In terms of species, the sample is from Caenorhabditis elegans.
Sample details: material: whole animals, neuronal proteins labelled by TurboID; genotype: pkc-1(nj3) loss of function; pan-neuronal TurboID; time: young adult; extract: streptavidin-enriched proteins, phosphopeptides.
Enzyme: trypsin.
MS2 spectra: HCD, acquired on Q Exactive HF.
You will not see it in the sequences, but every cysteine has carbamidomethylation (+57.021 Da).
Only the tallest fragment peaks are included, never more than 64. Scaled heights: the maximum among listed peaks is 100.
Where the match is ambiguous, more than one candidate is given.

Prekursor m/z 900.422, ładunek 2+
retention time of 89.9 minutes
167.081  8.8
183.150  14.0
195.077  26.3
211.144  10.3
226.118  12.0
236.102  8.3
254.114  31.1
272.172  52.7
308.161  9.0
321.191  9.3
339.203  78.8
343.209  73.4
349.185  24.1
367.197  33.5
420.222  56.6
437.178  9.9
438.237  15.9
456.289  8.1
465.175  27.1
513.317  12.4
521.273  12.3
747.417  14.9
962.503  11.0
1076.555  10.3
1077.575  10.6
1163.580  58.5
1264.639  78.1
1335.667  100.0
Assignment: SS(+79.97)PIATSNSQSFGIAPR (80%) or S(+79.97)SPIATSNSQSFGIAPR (5%)
Localization is not certain.
Taxon: Caenorhabditis elegans
Peak annotations for the leading candidate: 272.172 = y2, 343.209 = y3, 456.289 = y4, 513.317 = y5, 747.417 = y7, 438.237 = y8++, 962.503 = y9, 1076.555 = y10, 1163.580 = y11, 1264.639 = y12, 1335.667 = y13, 465.175 = b4, 254.114 = b3-H3PO4, 367.197 = b4-H3PO4, 437.178 = a4, 183.150 = int(PI-CO), 211.144 = int(PI), 339.203 = int(GIAP)